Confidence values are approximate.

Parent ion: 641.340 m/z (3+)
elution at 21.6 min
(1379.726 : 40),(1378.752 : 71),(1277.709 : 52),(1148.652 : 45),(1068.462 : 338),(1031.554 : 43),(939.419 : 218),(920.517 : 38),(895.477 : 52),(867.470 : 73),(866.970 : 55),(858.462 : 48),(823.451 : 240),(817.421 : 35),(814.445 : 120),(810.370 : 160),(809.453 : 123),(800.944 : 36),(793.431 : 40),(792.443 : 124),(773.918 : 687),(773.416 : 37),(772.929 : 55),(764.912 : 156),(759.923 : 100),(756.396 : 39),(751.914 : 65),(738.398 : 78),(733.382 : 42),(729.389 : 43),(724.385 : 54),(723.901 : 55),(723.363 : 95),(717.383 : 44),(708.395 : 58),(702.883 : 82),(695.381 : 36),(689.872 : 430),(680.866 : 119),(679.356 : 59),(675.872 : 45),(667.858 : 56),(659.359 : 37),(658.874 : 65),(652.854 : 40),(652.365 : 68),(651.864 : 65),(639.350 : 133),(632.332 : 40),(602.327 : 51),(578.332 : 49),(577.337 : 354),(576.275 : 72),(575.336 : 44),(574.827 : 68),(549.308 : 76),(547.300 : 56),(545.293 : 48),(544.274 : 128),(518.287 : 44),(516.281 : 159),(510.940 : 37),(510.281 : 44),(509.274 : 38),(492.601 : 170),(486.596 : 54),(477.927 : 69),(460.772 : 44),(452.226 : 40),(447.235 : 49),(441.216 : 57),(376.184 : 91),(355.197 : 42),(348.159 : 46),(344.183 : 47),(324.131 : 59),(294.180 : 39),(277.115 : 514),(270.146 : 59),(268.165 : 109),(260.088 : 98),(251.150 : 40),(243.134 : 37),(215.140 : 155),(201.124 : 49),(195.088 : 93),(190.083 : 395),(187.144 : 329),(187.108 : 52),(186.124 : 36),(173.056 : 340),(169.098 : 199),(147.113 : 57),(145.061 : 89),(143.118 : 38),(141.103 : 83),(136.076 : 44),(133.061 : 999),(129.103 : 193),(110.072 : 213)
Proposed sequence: HGEKLNLKDIETPAVSGN
Est. probability: 99%
Also possible: none
Modifications: none; Chemical formula: C82H136N24O29; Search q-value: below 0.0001; Source protein: ABC transporter ATPase subunit (MMP0272, Q6M0J8); Protein positions: 246-263; Measured neutral mass: 1920.998 Da; Stretches of unproven order: H1-G2, L5-N6
Fragment matches: y1 133.061, y2 190.083, y3 277.115, y4 376.184, y6 544.274, b2 195.088, b3 324.131, b4 452.226, b6 679.356, b7 792.443, b8²⁺ 460.772, b9²⁺ 518.287, b10 1148.652, b10²⁺ 574.827, b11²⁺ 639.350, b12²⁺ 689.872, b13²⁺ 738.398, b14²⁺ 773.918, b15²⁺ 823.451, b16²⁺ 866.970, b17²⁺ 895.477, y2-NH3 173.056, y3-NH3 260.088, b5-H2O 547.300, b9-H2O²⁺ 509.274, b12-H2O²⁺ 680.866, b13-H2O²⁺ 729.389, b14-H2O²⁺ 764.912, b15-H2O²⁺ 814.445, b16-NH3²⁺ 858.462, internal-PA-CO 141.103, internal-SG 145.061, internal-PA 169.098, internal-VS 187.108, internal-IE 243.134, internal-PAV 268.165, internal-TPA 270.146, internal-PAVS 355.197, imm. H 110.072, b16²⁺+i 867.470
Probably co-isolated: TLEESFENSAR [z=2] - b2 215.140, b3 344.183, y4 447.235, y5 576.275, y8 939.419, y9 1068.462

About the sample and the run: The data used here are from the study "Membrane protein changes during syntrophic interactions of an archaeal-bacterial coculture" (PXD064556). Organisms in this study: Nitratidesulfovibrio vulgaris str. Hildenborough and Methanococcus maripaludis S2. Conditions of this sample: treatment: monoculture; material: whole cells; medium: CCMA medium, anaerobic, 37 °C; time: stationary phase. Proteolytic enzyme: trypsin. Instrument used: Orbitrap Exploris 480. Fragmentation used: HCD.